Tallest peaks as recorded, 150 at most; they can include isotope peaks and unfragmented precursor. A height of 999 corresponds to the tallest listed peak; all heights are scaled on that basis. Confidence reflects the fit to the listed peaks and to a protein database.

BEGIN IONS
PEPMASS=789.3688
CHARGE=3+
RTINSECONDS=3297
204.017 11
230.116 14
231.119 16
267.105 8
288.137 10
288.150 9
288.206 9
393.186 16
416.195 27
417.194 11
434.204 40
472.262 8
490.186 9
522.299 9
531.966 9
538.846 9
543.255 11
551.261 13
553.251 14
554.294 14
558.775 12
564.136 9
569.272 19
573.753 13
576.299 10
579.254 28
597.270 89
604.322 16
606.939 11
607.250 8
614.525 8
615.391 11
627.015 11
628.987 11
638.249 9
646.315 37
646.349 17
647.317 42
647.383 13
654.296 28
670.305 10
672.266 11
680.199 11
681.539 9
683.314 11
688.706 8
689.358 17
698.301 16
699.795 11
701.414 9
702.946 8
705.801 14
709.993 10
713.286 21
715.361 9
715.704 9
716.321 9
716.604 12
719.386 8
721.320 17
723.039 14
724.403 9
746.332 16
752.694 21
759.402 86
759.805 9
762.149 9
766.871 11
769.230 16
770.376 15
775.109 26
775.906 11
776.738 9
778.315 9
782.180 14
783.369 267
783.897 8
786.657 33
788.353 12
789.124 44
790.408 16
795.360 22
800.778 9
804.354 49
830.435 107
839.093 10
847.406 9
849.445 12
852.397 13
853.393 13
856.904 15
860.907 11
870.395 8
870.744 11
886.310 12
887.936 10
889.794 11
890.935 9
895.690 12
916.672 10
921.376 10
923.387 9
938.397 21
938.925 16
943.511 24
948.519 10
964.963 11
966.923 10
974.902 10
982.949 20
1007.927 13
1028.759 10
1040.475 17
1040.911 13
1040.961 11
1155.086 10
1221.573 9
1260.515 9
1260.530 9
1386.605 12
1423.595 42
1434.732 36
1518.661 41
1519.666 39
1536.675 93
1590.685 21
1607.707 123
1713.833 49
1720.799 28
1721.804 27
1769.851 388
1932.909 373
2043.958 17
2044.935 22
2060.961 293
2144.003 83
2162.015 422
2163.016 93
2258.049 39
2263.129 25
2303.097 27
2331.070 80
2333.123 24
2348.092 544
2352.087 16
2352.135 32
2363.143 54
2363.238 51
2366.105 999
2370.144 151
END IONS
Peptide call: GFTQYGYDGRDYLALNEDLR
Confidence in the match: medium
Competing matches: GFTQYGYDGRDYIALNEDLR - very low
Mass alone cannot separate the I and L versions.
Peak assignments for the leading candidate: 288.137 -> b3-H2O | 288.206 -> y2 | 416.195 -> b4-H2O | 434.204 -> b4 | 472.262 -> y8++ | 569.272 -> a5 | 579.254 -> b5-H2O | 597.270 -> b5 | 646.315 -> y5 | 654.296 -> b6 | 689.358 -> y11++ | 759.402 -> y6 | 766.871 -> y13-NH3++ | 783.369 -> parent-H2O+++ | 795.360 -> b14-H2O++ | 804.354 -> b14++ | 830.435 -> y7 | 852.397 -> b15-NH3++ | 856.904 -> y14++ | 860.907 -> b15++ | 943.511 -> y8 | 1260.530 -> b11 | 1423.595 -> b12 | 1434.732 -> y12 | 1518.661 -> b13-H2O | 1519.666 -> b13-H2O 13C | 1536.675 -> b13 | 1590.685 -> b14-NH3 | 1607.707 -> b14 | 1720.799 -> b15 | 1721.804 -> b15 13C | 1769.851 -> y15 | 1932.909 -> y16 | 2043.958 -> y17-NH3 | 2060.961 -> y17 | 2144.003 -> y18-H2O | 2162.015 -> y18 | 2163.016 -> y18 13C | 2366.105 -> parent

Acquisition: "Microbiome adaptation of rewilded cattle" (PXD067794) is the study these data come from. The sample derives from Bos taurus. Recorded for this sample: material: feces; setting: rewilded free-ranging herd, forest and coastal foraging; extract: microbial cell protein, in-gel tryptic digest. Enzyme used for proteolysis: trypsin. Acquired on timsTOF Pro.